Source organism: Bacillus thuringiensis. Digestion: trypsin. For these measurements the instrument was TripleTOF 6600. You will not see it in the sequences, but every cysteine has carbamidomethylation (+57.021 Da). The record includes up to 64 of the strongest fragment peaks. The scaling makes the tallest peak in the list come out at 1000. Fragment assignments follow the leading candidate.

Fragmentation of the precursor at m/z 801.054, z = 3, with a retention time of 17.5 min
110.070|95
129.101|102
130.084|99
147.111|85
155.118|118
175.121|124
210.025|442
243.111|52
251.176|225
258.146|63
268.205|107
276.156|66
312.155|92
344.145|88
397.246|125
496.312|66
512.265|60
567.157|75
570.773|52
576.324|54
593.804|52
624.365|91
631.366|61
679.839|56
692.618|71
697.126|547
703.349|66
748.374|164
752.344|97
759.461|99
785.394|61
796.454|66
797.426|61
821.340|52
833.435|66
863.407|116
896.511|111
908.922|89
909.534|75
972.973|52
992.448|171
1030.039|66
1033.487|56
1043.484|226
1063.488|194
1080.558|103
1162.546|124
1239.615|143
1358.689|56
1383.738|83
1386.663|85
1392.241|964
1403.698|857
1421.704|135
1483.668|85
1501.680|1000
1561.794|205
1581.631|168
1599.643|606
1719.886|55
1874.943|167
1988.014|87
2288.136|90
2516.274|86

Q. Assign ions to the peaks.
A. y1 (175.121), b3 (344.145), b10++ (570.773), y13++ (679.839), y7 (748.374), b7 (785.394), y8 (863.407), y17++ (908.922), y18++ (972.973), y9 (992.448), b9 (1043.484), y10 (1063.488), y11 (1162.546), b11 (1239.615), y13 (1358.689)

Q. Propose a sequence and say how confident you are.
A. VDELKAEEEPVVAEDGGMKEAR
Certainty: 99%
Not ruled out: none close

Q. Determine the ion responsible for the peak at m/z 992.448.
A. m/z 992.448 corresponds to y9, i.e. the last 9 residues (EDGGMKEAR), charge 1+.

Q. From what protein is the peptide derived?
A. DUF4075 domain-containing protein (CN495_00360, A0A9X6WQ98), residues 120 to 141; it is shared, with other genes numbering 7.